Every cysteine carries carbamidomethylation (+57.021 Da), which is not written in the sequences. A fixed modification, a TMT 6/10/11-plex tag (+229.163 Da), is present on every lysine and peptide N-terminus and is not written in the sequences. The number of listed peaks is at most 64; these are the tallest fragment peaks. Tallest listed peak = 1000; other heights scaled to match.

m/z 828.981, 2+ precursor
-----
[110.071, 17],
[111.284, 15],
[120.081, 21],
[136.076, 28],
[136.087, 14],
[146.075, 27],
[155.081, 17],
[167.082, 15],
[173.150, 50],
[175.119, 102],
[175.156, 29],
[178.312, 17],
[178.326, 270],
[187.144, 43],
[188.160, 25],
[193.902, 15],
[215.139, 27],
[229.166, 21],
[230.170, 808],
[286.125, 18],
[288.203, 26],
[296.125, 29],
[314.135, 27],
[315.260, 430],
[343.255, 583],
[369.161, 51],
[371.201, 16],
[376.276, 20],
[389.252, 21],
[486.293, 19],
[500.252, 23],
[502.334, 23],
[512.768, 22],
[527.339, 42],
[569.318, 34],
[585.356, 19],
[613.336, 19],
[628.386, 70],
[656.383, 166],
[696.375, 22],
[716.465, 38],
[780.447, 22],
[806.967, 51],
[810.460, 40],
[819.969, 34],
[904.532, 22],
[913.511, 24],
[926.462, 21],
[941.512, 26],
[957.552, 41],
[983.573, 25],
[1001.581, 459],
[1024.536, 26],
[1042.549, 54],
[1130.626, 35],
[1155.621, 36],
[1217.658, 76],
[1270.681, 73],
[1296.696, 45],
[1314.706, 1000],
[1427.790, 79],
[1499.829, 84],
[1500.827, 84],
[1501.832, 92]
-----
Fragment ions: 175.12 (y1 +R), 288.20 (y2 +I), 389.25 (y3 +T), 502.33 (y4 +L), 716.47 (y6 +TL), 904.53 (y8 +GM), 1001.58 (y9 +P), 1130.63 (y10 +E), 1217.66 (y11 +S), 1314.71 (y12 +P), 343.26 (b1 +L), 527.34 (b3 +PS), 656.38 (b4 +E), 810.46 (b6 +PG), 941.51 (b7 +M), 1042.55 (b8 +T), 1155.62 (b9 +L), 983.57 (y9-H2O), 1296.70 (y12-H2O), 1024.54 (b8-H2O), 315.26 (a1), 628.39 (a4), 819.97 (parent-H2O++), 155.08 (int PG), 187.14 (int TL-CO), 215.14 (int TL), 296.13 (int PSE-H2O), 314.14 (int PSE), 500.25 (int PGMTL), 613.34 (int PGMTLL), 230.17 (whole tag)
Candidate: LPSEPGMTLLTIR, probability 0.99
Formula: C71[13C]4H130N17[15N]O21S | Monoisotopic mass: 1655.9483 Da | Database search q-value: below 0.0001 | From protein: Axin interactor, dorsalization-associated protein (AIDA, Q96BJ3) | Organism: Homo sapiens | Measured neutral mass: 1655.947 Da | Stretches of unproven order: none

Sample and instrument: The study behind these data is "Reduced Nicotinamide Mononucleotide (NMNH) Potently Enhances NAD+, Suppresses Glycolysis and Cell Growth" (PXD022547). Biological source: Homo sapiens. Experimental condition: material: cultured cells. Enzymatic digestion was performed using trypsin. Instrument = Orbitrap Fusion Lumos; fragmentation = HCD.